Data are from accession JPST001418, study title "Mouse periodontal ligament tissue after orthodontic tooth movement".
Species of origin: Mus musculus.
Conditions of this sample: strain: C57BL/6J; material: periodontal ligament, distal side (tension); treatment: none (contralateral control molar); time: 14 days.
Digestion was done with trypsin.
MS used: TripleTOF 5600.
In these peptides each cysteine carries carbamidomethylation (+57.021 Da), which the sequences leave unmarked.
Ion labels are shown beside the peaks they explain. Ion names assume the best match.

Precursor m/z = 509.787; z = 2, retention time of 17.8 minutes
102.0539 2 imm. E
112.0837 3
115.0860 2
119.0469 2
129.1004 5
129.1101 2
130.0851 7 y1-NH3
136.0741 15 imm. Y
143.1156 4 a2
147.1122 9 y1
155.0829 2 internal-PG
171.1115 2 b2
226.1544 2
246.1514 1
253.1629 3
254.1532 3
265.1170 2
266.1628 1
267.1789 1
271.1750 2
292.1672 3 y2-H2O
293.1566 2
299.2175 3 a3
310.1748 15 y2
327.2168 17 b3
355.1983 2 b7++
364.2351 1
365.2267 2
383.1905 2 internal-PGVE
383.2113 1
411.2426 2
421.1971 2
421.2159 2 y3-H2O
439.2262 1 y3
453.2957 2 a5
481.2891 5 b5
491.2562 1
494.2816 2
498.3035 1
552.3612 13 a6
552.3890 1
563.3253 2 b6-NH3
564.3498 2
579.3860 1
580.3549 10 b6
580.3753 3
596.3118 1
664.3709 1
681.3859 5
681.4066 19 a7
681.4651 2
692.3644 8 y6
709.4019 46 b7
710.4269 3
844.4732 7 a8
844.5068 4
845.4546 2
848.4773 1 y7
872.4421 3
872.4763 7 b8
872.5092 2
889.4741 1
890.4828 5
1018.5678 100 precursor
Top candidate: GLRPGVEYK
P(correct): 0.99
PTMs: none | Chemical formula: C46H75N13O13 | Calculated mass: 1017.5607 Da | Cleavages seen: 6 of 8 | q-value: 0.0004 | Protein: Tenascin-N (Tnn, Q80Z71) | Organism: Mus musculus | Precursor neutral mass: 1017.559 Da